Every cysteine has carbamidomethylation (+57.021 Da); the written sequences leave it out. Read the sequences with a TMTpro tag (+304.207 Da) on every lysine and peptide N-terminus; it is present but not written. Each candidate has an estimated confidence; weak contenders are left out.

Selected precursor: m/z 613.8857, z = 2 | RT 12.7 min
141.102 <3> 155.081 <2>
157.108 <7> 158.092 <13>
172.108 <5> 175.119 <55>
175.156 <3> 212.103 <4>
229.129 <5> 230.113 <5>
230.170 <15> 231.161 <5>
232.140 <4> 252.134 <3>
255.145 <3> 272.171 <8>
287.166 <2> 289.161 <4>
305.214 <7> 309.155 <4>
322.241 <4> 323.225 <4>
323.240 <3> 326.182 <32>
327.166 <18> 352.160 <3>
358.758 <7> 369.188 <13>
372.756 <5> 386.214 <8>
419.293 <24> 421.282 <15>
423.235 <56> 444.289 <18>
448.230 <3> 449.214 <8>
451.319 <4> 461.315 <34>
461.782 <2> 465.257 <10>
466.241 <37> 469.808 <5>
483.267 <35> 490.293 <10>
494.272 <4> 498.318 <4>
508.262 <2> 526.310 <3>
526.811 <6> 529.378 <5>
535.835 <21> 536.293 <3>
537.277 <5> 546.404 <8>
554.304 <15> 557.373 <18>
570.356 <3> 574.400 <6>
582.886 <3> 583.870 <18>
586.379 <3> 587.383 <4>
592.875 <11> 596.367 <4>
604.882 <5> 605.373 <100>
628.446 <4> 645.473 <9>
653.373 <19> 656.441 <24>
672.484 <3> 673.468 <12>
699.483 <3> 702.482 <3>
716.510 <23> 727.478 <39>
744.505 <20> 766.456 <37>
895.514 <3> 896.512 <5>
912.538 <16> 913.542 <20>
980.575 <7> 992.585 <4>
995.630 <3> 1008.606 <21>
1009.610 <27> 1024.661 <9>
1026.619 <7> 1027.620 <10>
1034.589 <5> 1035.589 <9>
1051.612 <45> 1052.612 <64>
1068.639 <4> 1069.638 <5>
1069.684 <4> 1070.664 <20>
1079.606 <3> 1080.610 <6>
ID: RIVAPPGGR
Estimated probability: 99%
Competing matches: none in contention
Modifications: only the fixed ones
Precursor mass error: -0.9 ppm
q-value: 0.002
Precursor neutral mass: 1225.757 Da
Residues whose order the peaks leave open: none
Explained peaks: 155.081 is int PG; 157.108 is y1-H2O; 158.092 is y1-NH3; 175.119 is y1; 212.103 is int PGG; 232.140 is y2; 252.134 is int PPG; 289.161 is y3; 305.214 is cleaved tag; 309.155 is int PPGG; 369.188 is y4-NH3; 372.756 is b4++; 386.214 is y4; 421.282 is b5++; 461.315 is b1; 466.241 is y5-NH3; 469.808 is b6++; 483.267 is y5; 498.318 is b7++; 537.277 is y6-NH3; 546.404 is a2; 554.304 is y6; 557.373 is b2-NH3; 574.400 is b2; 604.882 is p-H2O++; 605.373 is p-NH3++; 645.473 is a3; 653.373 is y7; 656.441 is b3-NH3; 673.468 is b3; 716.510 is a4; 727.478 is b4-NH3; 744.505 is b4; 766.456 is y8; 995.630 is b7

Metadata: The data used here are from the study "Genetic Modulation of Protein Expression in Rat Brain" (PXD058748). This sample is of Rattus norvegicus origin. Proteins were cut into peptides with trypsin. These are HCD spectra acquired on Orbitrap Fusion.